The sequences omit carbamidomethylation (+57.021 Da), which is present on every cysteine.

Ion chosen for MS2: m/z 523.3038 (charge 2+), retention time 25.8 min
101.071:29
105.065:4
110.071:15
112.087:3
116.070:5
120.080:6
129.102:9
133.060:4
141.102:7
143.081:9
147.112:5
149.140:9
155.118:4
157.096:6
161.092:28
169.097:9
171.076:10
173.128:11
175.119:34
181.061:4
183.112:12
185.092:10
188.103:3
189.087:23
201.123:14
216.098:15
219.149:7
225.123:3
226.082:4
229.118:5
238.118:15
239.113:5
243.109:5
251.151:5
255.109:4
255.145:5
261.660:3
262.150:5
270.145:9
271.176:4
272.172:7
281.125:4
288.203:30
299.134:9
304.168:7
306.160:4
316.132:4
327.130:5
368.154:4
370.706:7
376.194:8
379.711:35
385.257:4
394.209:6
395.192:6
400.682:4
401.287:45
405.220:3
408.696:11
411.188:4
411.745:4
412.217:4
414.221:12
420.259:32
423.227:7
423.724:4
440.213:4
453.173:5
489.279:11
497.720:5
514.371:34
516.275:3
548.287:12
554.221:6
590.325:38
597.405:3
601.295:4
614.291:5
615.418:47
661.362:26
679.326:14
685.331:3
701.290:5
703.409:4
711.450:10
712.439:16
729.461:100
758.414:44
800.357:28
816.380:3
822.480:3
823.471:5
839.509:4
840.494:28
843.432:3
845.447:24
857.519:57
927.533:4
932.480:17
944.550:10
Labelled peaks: y1 +R at 175.119, y2 +L at 288.203, y3 +I at 401.287, y4 +I at 514.371, y5 +T at 615.418, y6 +N at 729.461, y7 +Q at 857.519, y8 +S at 944.550, b2 +TS at 189.087, y2-NH3 at 271.176, y5-H2O at 597.405, y6-H2O at 711.450, y6-NH3 at 712.439, y7-H2O at 839.509, y7-NH3 at 840.494, y7-H2O++ at 420.259, y8-NH3 at 927.533, b2-H2O at 171.076, b3-H2O at 299.134, a2 at 161.092, int SQ-CO at 188.103, int SQ at 216.098, int QN at 243.109, immonium Q at 101.071, immonium R-NH3 at 112.087
Likeliest peptide: TSQNTIILR 0.99
Chemical formula: C44H80N14O15; Precursor mass error: +0.3 ppm; Explained intensity: 48%; Cleavages seen: 8 of 8; Source protein: RagB/SusD domain protein (Fjoh_3864, A5FD47); Protein's organism: Flavobacterium johnsoniae
Apparently also in the isolation window: LSSPATLNSR (2+, m/z 523.29): b2 at 201.123, y2 at 262.150, y3 at 376.194, y4 at 489.279, y5 at 590.325, y6 at 661.362, y7 at 758.414, y8 at 845.447, y9 at 932.480

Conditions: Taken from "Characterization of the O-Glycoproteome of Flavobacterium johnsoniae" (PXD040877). The sample is from Flavobacterium johnsoniae UW101. The sample: strain: UW101; extract: SDS-PAGE gel bands, trypsin digest. Proteolytic enzyme: trypsin. The experiment used Orbitrap Fusion Lumos as its mass spectrometer.